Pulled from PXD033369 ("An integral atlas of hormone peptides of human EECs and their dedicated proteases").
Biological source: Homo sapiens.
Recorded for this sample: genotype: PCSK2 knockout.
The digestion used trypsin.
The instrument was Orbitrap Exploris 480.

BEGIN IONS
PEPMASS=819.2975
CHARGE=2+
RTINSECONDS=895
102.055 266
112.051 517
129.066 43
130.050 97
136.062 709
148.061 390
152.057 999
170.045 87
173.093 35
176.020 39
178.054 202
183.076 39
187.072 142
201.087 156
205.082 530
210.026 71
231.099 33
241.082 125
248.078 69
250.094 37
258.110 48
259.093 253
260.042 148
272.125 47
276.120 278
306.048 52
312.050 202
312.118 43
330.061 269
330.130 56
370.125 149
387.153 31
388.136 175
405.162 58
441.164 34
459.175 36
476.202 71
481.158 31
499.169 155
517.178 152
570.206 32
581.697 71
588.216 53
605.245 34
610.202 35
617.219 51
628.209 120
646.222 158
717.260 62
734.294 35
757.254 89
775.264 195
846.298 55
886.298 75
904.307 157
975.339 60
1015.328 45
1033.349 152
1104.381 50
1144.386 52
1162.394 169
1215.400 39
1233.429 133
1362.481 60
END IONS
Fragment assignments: 148.06 [y1] | 205.08 [y2] | 276.12 [y3] | 405.16 [y4] | 476.20 [y5] | 605.25 [y6] | 259.09 [b2] | 388.14 [b3] | 517.18 [b4] | 646.22 [b5] | 775.26 [b6] | 904.31 [b7] | 1033.35 [b8] | 1162.39 [b9] | 1233.43 [b10] | 1362.48 [b11] | 130.05 [y1-H2O] | 187.07 [y2-H2O] | 258.11 [y3-H2O] | 387.15 [y4-H2O] | 241.08 [b2-H2O] | 370.13 [b3-H2O] | 499.17 [b4-H2O] | 628.21 [b5-H2O] | 757.25 [b6-H2O] | 886.30 [b7-H2O] | 1144.39 [b9-H2O] | 102.06 [a1] | 231.10 [a2] | 129.07 [internal-AG] | 173.09 [internal-EA-CO] | 183.08 [internal-EA-H2O] | 201.09 [internal-EA] | 272.13 [internal-AEA] | 312.12 [internal-EEA-H2O] | 330.13 [internal-EEA] | 459.18 [internal-EEEA]
Ranking:
  EEEEEEEEEAEAGE, very high, 99%
Modified residues: none
Formula: C63H92N14O37
Calculated monoisotopic mass: 1636.5748 Da
Mass error: +3.5 ppm
Matched intensity: 54%
Bond coverage: 12 of 13
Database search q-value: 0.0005
From protein: Chromogranin-A (CHGA, P10645)
Residues: 228-241
Taxon: Homo sapiens
Measured neutral mass: 1636.580 Da